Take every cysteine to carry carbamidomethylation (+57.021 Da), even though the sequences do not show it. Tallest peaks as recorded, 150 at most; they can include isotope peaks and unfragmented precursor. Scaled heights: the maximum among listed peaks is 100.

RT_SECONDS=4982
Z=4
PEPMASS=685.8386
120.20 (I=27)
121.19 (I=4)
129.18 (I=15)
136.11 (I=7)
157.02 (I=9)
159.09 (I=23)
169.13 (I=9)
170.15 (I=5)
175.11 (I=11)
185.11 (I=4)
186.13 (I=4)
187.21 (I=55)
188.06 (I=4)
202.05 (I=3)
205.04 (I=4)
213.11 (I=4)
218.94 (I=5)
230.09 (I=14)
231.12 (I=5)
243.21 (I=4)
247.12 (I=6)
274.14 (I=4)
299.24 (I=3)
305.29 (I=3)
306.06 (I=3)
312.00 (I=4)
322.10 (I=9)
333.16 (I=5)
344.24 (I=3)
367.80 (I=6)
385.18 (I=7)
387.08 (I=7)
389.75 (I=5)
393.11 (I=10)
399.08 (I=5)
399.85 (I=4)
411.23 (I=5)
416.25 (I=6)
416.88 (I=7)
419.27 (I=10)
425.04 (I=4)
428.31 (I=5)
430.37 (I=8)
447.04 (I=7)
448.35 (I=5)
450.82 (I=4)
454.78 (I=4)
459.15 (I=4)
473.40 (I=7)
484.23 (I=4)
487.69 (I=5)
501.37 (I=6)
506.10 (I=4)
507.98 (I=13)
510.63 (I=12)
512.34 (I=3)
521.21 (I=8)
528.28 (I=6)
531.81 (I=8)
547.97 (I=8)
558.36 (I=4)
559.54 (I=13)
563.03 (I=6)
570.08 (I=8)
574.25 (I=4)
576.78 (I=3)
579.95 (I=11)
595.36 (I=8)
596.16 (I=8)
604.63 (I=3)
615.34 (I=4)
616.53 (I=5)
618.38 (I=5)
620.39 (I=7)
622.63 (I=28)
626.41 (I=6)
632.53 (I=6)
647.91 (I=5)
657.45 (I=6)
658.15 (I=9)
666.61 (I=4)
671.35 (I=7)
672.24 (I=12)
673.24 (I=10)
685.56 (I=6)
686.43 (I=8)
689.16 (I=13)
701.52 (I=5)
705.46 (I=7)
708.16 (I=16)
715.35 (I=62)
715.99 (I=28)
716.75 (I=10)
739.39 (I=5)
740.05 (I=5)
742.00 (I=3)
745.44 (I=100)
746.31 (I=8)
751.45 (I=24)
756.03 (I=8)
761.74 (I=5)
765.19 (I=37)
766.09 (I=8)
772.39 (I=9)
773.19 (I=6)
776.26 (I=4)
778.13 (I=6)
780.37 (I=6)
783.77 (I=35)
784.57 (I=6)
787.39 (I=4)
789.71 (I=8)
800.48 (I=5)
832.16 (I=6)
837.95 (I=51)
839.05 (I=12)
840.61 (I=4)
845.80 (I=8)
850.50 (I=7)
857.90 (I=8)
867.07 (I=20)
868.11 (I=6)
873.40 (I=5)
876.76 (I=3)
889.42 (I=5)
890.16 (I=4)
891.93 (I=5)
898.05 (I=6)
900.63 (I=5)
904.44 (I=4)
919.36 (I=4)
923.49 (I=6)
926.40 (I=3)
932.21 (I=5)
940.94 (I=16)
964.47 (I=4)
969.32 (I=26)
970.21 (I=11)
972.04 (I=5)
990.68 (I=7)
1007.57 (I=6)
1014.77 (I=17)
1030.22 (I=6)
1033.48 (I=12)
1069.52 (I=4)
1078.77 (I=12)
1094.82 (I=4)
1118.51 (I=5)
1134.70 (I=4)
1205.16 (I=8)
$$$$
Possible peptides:
1. [Carbamyl]-WYDPAKGFGFVSVNDGGKDVFVHR [65%]
2. WYDPAK[Carbamyl]GFGFVSVNDGGKDVFVHR [15%]
Precursor neutral mass: 2739.325 Da
Interpreted peaks under the best match: 175.11 [y1], 411.23 [y3], 558.36 [y4], 657.45 [y5], 772.39 [y6], 900.63 [y7], 1014.77 [y9], 622.63 [y11++], 672.24 [y12++], 715.35 [y13++], 765.19 [y14++], 510.63 [y14+++], 559.54 [y15+++], 867.07 [y16++], 940.94 [y17++], 969.32 [y18++], 689.16 [y19+++], 745.44 [y21+++], 783.77 [y22+++], 837.95 [y23+++], 230.09 [b1], 393.11 [b2], 857.90 [y16-H2O++], 157.02 [y1-H2O or y2++], 507.98 [y9++ or b3], 1033.48 [y19++ or b19-H2O++], 120.20 [F immonium], 136.11 [Y immonium], 159.09 [W immonium]

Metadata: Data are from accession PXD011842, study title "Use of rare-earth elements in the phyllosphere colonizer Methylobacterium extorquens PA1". Derived from Methylorubrum extorquens PA1. Sample conditions: strain: PA1; material: bacterial cells. Protease for the digest: trypsin. MS2 spectra: HCD, acquired on Orbitrap Fusion. Expect fragment mass errors of up to 0.5 m/z.